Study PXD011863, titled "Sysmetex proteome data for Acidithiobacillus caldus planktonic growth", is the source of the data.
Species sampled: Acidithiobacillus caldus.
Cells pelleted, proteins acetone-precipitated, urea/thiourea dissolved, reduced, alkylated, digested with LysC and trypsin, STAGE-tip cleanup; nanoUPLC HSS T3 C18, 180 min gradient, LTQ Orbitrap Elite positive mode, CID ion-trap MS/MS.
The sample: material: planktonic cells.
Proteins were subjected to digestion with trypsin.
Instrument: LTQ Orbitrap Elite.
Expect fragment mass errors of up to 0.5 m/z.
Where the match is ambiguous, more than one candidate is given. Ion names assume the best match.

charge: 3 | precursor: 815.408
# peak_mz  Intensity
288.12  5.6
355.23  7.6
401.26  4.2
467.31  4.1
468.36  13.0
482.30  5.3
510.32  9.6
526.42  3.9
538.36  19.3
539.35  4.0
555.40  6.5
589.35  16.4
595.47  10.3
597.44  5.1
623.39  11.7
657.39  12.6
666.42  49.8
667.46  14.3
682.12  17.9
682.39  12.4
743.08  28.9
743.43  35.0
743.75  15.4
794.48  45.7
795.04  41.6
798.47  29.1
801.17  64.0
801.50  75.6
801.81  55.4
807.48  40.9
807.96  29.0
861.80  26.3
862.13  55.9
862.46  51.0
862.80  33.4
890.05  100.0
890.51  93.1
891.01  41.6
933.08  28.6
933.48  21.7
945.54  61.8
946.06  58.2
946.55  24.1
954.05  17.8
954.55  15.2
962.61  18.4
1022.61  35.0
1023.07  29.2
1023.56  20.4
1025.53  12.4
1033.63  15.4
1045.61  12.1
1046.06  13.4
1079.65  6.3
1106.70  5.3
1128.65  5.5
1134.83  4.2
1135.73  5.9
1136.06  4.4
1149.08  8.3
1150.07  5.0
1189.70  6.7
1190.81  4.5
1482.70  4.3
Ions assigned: b2+ (288.12), y3+ (355.23), b3+ (401.26), y4+ (468.36), a4+ (510.32), b4+ (538.36), b4+ isotope (539.35), y11++ (595.47), y5+ (597.44), b5+ (666.42), b5+ isotope (667.46), y19+++ (682.12), b20+++ (743.43), b15-H2O++ (801.50), y17++ (890.05), y18++ (954.05), y8+ (962.61), y19++ (1022.61), y9+ (1033.63), b19++ (1045.61), y21-H2O++ (1135.73), y11+ (1189.70), y11+ isotope (1190.81), b14+ (1482.70)
Suggested sequence: [Carbamyl]-IMLHQPSGGYQGVAHDIEIHAK, 0.85
Mods: carbamylation on the N-terminus
Chemical formula: C107H166N32O32S
Calculated mass: 2443.2067 Da
Intensity explained: 32%
Residues the ladder does not order: I1-M2, P6-Q11, G12-V13, H15-I17, A21-K22